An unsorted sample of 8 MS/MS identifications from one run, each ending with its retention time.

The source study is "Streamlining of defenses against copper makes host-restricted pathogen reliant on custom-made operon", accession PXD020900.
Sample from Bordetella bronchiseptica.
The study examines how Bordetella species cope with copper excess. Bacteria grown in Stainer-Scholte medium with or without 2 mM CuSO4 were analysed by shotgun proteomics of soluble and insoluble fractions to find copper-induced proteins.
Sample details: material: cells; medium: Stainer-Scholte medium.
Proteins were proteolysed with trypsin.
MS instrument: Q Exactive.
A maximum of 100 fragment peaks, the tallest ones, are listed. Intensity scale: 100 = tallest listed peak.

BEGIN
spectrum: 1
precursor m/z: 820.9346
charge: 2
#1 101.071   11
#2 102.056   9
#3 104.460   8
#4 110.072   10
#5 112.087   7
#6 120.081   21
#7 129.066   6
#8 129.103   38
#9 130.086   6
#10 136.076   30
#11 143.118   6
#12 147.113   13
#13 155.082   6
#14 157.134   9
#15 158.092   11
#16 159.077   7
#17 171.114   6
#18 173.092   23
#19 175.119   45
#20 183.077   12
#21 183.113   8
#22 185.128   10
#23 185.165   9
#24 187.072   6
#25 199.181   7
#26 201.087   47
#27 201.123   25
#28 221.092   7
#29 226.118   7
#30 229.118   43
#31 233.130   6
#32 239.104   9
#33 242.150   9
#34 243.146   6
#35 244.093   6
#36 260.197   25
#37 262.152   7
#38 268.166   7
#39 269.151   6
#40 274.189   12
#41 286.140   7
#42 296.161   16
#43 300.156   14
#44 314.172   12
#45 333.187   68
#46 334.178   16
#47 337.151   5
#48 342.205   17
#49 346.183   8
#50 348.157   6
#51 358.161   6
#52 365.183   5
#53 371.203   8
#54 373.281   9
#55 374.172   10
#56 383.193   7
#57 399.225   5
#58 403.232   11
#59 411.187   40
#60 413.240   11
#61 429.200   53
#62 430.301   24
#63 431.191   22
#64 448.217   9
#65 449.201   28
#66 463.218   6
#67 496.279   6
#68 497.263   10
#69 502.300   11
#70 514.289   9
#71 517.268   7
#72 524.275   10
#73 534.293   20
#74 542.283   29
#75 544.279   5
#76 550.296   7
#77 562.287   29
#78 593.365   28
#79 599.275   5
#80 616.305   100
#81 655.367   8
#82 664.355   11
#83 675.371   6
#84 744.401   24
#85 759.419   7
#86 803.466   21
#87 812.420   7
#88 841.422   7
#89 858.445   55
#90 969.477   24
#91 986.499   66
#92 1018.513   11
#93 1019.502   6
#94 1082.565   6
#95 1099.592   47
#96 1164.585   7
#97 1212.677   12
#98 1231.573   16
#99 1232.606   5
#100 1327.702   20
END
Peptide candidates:
* EAIDLLQNKPADASR (very high, 99%)
Matched peaks: 101.071 -> immonium Q | 102.056 -> a1 | 112.087 -> immonium R-NH3 | 157.134 -> AI-CO internal | 158.092 -> y1-NH3 | 159.077 -> AS internal | 173.092 -> a2 | 175.119 -> y1 | 183.077 -> b2-H2O | 185.128 -> AI internal | 187.072 -> AD internal | 201.087 -> b2 | 201.123 -> ID-CO internal | 229.118 -> ID internal | 242.150 -> LQ internal | 243.146 -> NK internal | 262.152 -> y2 | 296.161 -> b3-H2O | 300.156 -> AID internal | 314.172 -> b3 | 333.187 -> y3 | 342.205 -> IDL internal | 371.203 -> QNK internal | 411.187 -> b4-H2O | 413.240 -> AIDL internal | 429.200 -> b4 | 431.191 -> y4-NH3 | 448.217 -> y4 | 514.289 -> a5 | 524.275 -> b5-H2O | 542.283 -> b5 | 550.296 -> y10 2+ | 599.275 -> y6-NH3 | 616.305 -> y6 | 655.367 -> b6 | 664.355 -> y12 2+ | 744.401 -> y7 | 812.420 -> prec-NH3 2+ | 841.422 -> y8-NH3 | 858.445 -> y8 | 969.477 -> y9-NH3 | 986.499 -> y9 | 1082.565 -> y10-NH3 | 1099.592 -> y10 | 1212.677 -> y11 | 1327.702 -> y12
Retention time: 110.7 min

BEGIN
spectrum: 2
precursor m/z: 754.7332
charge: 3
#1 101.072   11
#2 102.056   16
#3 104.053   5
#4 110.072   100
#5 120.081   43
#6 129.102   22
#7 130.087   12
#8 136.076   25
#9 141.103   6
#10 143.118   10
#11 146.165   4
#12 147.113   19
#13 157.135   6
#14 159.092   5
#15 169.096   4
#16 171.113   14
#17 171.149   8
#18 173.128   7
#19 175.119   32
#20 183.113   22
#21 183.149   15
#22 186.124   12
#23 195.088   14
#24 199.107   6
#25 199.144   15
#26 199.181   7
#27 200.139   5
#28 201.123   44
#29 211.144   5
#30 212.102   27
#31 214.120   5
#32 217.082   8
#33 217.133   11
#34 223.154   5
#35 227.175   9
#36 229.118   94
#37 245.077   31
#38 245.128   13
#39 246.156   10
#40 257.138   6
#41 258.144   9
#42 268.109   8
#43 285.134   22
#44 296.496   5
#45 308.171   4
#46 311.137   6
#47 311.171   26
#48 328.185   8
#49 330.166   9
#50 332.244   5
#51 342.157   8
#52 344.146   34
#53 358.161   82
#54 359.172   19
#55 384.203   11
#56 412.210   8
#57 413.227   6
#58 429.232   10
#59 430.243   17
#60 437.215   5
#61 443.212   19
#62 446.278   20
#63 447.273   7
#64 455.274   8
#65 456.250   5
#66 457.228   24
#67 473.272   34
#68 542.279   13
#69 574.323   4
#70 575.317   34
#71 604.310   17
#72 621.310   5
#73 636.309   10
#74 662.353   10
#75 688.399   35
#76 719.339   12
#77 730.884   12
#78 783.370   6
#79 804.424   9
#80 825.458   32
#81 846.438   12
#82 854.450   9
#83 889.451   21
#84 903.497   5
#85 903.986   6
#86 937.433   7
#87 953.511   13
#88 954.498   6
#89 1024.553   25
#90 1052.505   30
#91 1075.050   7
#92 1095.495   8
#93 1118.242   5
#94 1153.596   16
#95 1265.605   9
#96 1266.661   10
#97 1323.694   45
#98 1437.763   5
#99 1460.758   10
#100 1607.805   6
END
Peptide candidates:
* IDEVVVFHGLEAQHIESIAR (very high, 99%)
Matched peaks: 101.072 -> immonium Q | 102.056 -> immonium E | 110.072 -> immonium H | 120.081 -> immonium F | 143.118 -> GL-CO internal | 171.113 -> GL internal | 171.149 -> VV-CO internal | 175.119 -> y1 | 195.088 -> HG internal | 199.144 -> VV internal | 201.123 -> a2 | 217.082 -> ES internal | 229.118 -> b2 | 245.077 -> DE internal | 246.156 -> y2 | 257.138 -> FH-CO internal | 285.134 -> FH internal | 308.171 -> HGL internal | 328.185 -> EVV internal | 330.166 -> a3 | 342.157 -> FHG internal | 344.146 -> DEV internal | 358.161 -> b3 | 384.203 -> VFH internal | 413.227 -> y7 2+ | 429.232 -> a4 | 437.215 -> HGLE internal | 443.212 -> DEVV internal | 446.278 -> y4 | 457.228 -> b4 | 575.317 -> y5 | 662.353 -> y12 2+ | 688.399 -> y6 | 730.884 -> y13 2+ | 804.424 -> y14 2+ | 825.458 -> y7 | 903.497 -> y16 2+ | 953.511 -> y8 | 1024.553 -> y9 | 1075.050 -> y19 2+ | 1153.596 -> y10 | 1266.661 -> y11 | 1323.694 -> y12 | 1437.763 -> b13 | 1460.758 -> y13 | 1607.805 -> y14
Retention time: 178.8 min

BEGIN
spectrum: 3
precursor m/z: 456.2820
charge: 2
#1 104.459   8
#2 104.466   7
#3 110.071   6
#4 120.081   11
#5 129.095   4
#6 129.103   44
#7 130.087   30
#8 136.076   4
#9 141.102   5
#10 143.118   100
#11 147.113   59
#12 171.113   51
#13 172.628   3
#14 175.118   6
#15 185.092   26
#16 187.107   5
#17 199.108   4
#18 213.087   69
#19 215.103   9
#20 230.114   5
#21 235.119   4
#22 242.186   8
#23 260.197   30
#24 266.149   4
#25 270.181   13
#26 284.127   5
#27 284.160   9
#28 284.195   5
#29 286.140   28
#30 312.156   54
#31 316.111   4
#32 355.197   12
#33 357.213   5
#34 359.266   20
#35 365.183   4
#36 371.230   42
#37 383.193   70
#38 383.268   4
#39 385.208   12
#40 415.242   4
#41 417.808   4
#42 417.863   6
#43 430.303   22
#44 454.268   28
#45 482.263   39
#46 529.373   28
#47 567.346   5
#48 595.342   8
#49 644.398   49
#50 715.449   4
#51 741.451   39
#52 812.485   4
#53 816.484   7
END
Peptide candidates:
* VAPDVAVLK (very high, 99%)
Matched peaks: 129.103 -> y1-H2O | 130.087 -> y1-NH3 | 143.118 -> a2 | 147.113 -> y1 | 171.113 -> b2 | 185.092 -> PD-CO internal | 187.107 -> DV-CO internal | 213.087 -> PD internal | 215.103 -> DV internal | 242.186 -> y2-H2O | 260.197 -> y2 | 270.181 -> VAV internal | 284.127 -> APD internal | 284.195 -> AVL internal | 286.140 -> DVA internal | 312.156 -> PDV internal | 355.197 -> a4 | 359.266 -> y3 | 365.183 -> b4-H2O | 371.230 -> y7 2+ | 383.193 -> b4 | 383.268 -> VAVL internal | 385.208 -> DVAV internal | 430.303 -> y4 | 454.268 -> a5 | 482.263 -> b5 | 529.373 -> y5 | 595.342 -> PDVAVL internal | 644.398 -> y6 | 741.451 -> y7 | 812.485 -> y8
Retention time: 105.0 min

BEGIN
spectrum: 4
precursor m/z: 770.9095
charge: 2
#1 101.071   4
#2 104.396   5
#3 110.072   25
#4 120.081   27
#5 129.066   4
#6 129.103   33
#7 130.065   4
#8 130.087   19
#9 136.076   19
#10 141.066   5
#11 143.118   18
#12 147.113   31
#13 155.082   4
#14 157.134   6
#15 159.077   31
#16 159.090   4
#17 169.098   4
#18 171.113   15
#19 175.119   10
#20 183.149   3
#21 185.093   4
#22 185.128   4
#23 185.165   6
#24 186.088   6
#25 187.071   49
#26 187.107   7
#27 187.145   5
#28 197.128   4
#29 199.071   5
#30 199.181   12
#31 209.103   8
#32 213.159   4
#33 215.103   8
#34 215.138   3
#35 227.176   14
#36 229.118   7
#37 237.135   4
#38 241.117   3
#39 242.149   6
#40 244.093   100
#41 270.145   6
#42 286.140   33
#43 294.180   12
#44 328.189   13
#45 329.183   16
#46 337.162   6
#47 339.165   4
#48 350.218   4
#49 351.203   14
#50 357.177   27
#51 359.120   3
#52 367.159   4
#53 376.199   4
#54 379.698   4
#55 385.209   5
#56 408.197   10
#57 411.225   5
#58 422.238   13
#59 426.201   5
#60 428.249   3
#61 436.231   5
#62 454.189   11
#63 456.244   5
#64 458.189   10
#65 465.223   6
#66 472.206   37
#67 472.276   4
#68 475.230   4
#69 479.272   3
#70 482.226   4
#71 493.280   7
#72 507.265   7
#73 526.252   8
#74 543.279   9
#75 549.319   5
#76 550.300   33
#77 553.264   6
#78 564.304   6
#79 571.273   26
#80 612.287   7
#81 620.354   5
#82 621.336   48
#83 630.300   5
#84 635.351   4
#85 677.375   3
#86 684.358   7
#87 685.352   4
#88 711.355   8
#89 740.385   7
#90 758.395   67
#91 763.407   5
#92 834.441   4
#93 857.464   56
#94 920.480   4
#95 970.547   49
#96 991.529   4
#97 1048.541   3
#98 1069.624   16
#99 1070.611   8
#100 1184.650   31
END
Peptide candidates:
* DAGLDVIVHAGAAGFK (very high, 99%)
Matched peaks: 101.071 -> AG-CO internal | 110.072 -> immonium H | 120.081 -> immonium F | 129.066 -> AG internal | 129.103 -> y1-H2O | 130.087 -> y1-NH3 | 143.118 -> GL-CO internal | 147.113 -> y1 | 159.077 -> a2 | 171.113 -> GL internal | 185.165 -> VI-CO internal | 187.071 -> b2 | 187.107 -> DV-CO internal | 209.103 -> HA internal | 213.159 -> VI internal | 215.103 -> DV internal | 229.118 -> LD internal | 237.135 -> VH internal | 242.149 -> AGL internal | 244.093 -> b3 | 286.140 -> GLD internal | 294.180 -> y2 | 328.189 -> LDV internal | 329.183 -> a4 | 337.162 -> HAGA internal | 339.165 -> b4-H2O | 350.218 -> IVH internal | 351.203 -> y3 | 357.177 -> b4 | 379.698 -> y8 2+ | 385.209 -> GLDV internal | 422.238 -> y4 | 454.189 -> b5-H2O | 472.206 -> b5 | 493.280 -> y5 | 543.279 -> a6 | 550.300 -> y6 | 553.264 -> b6-H2O | 571.273 -> b6 | 621.336 -> y7 | 684.358 -> b7 | 758.395 -> y8 | 857.464 -> y9 | 920.480 -> b9 | 970.547 -> y10 | 991.529 -> b10 | 1048.541 -> b11 | 1069.624 -> y11 | 1184.650 -> y12
Retention time: 181.7 min

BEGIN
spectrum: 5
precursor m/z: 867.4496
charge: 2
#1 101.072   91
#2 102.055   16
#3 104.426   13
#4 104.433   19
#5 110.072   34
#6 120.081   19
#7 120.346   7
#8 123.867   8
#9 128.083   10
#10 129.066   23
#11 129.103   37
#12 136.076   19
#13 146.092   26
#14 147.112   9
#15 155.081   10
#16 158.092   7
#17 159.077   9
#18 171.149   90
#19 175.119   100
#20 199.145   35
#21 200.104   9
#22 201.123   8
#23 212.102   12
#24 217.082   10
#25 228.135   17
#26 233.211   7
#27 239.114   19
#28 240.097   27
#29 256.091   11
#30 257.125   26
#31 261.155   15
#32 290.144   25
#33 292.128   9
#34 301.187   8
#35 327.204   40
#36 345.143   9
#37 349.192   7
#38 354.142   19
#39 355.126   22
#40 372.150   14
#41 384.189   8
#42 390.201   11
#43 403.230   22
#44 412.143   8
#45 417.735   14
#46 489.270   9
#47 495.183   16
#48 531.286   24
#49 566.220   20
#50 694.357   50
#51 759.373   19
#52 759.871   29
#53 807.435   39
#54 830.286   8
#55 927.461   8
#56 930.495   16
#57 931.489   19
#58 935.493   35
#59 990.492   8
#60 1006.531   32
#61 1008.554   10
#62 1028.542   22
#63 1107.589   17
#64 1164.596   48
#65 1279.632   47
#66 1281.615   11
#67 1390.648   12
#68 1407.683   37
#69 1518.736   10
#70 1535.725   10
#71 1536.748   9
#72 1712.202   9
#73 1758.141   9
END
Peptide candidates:
* VVQQDGTAQIYQIDR (high, 90%)
Matched peaks: 101.072 -> immonium Q | 136.076 -> immonium Y | 158.092 -> y1-NH3 | 159.077 -> GT internal | 171.149 -> a2 | 175.119 -> y1 | 199.145 -> b2 | 200.104 -> AQ internal | 228.135 -> VQ internal | 257.125 -> QQ internal | 290.144 -> y2 | 292.128 -> YQ internal | 327.204 -> b3 | 345.143 -> DGTA internal | 372.150 -> QQD internal | 403.230 -> y3 | 531.286 -> y4 | 694.357 -> y5 | 759.373 -> y13-H2O 2+ | 759.871 -> y13-NH3 2+ | 807.435 -> y6 | 927.461 -> b9 | 935.493 -> y7 | 1006.531 -> y8 | 1107.589 -> y9 | 1164.596 -> y10 | 1279.632 -> y11 | 1390.648 -> y12-NH3 | 1407.683 -> y12 | 1518.736 -> y13-NH3 | 1535.725 -> y13
Retention time: 122.3 min

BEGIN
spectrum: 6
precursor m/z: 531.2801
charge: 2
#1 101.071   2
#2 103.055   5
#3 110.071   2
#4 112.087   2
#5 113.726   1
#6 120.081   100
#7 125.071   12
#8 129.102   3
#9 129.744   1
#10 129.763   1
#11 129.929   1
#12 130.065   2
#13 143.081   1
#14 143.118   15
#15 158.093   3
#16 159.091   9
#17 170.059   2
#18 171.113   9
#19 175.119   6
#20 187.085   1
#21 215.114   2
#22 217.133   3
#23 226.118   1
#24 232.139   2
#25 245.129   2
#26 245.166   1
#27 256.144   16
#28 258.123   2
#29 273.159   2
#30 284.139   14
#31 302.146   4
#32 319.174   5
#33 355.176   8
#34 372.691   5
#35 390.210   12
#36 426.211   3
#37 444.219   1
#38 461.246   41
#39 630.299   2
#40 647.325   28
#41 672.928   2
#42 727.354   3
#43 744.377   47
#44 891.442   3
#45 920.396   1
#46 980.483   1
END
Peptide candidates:
* GLFPWAASGR (very high, 99%)
Matched peaks: 112.087 -> immonium R-NH3 | 120.081 -> immonium F | 143.081 -> AA internal | 143.118 -> a2 | 158.093 -> y1-NH3 | 159.091 -> immonium W | 171.113 -> b2 | 175.119 -> y1 | 215.114 -> y2-NH3 | 217.133 -> FP-CO internal | 232.139 -> y2 | 245.129 -> FP internal | 256.144 -> PW-CO internal | 258.123 -> WA internal | 284.139 -> PW internal | 302.146 -> y3-NH3 | 319.174 -> y3 | 355.176 -> PWA internal | 372.691 -> y7 2+ | 390.210 -> y4 | 426.211 -> PWAA internal | 444.219 -> y5-NH3 | 461.246 -> y5 | 630.299 -> y6-NH3 | 647.325 -> y6 | 727.354 -> y7-NH3 | 744.377 -> y7 | 891.442 -> y8
Retention time: 172.2 min

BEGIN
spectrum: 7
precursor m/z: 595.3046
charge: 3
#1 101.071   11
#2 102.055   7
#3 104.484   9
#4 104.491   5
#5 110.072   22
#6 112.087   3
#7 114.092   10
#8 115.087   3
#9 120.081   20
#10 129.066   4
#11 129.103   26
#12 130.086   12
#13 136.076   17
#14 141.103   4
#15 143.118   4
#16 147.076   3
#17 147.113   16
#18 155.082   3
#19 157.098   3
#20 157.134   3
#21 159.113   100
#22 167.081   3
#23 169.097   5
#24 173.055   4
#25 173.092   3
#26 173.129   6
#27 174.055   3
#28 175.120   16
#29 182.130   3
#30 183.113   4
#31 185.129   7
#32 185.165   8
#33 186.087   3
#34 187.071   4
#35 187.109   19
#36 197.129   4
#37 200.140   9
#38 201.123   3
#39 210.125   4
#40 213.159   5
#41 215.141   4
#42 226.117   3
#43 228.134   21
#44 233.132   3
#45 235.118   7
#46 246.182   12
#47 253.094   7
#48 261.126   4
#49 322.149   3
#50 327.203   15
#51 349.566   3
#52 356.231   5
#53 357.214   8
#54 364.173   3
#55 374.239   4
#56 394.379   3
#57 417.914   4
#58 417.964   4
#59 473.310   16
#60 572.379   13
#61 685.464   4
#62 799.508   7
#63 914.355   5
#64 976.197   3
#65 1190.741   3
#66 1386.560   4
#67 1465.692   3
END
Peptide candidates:
* SVSPHDSM[+15.9949]GANLVVQVK (very high, 99%)
Matched peaks: 101.071 -> immonium Q | 110.072 -> immonium H | 129.066 -> GA internal | 129.103 -> y1-H2O | 130.086 -> y1-NH3 | 147.113 -> y1 | 159.113 -> a2 | 169.097 -> b2-H2O | 185.165 -> LV-CO internal | 186.087 -> AN internal | 187.109 -> b2 | 200.140 -> NL-CO internal | 213.159 -> LV internal | 228.134 -> NL internal | 235.118 -> PH internal | 246.182 -> y2 | 253.094 -> HD internal | 322.149 -> SPH internal | 327.203 -> NLV internal | 356.231 -> y3-H2O | 357.214 -> y3-NH3 | 374.239 -> y3 | 473.310 -> y4 | 572.379 -> y5 | 685.464 -> y6 | 799.508 -> y7
Retention time: 97.0 min

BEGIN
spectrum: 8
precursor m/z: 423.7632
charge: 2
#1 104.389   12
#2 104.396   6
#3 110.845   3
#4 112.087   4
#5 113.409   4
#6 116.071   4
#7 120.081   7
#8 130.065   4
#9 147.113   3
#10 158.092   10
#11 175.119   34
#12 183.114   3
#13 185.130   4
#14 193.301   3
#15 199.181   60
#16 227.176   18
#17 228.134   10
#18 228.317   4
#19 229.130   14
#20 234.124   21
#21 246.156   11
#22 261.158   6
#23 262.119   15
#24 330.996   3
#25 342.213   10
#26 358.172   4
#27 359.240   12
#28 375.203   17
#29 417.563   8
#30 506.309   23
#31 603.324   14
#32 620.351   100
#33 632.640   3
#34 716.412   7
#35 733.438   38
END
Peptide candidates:
* ILNFLAR (very high, 99%)
Matched peaks: 112.087 -> immonium R-NH3 | 120.081 -> immonium F | 158.092 -> y1-NH3 | 175.119 -> y1 | 185.130 -> LA internal | 199.181 -> a2 | 227.176 -> b2 | 228.134 -> LN internal | 229.130 -> y2-NH3 | 234.124 -> NF-CO internal | 246.156 -> y2 | 261.158 -> FL internal | 262.119 -> NF internal | 342.213 -> y3-NH3 | 359.240 -> y3 | 375.203 -> LNF internal | 506.309 -> y4 | 603.324 -> y5-NH3 | 620.351 -> y5 | 716.412 -> y6-NH3 | 733.438 -> y6
Retention time: 147.4 min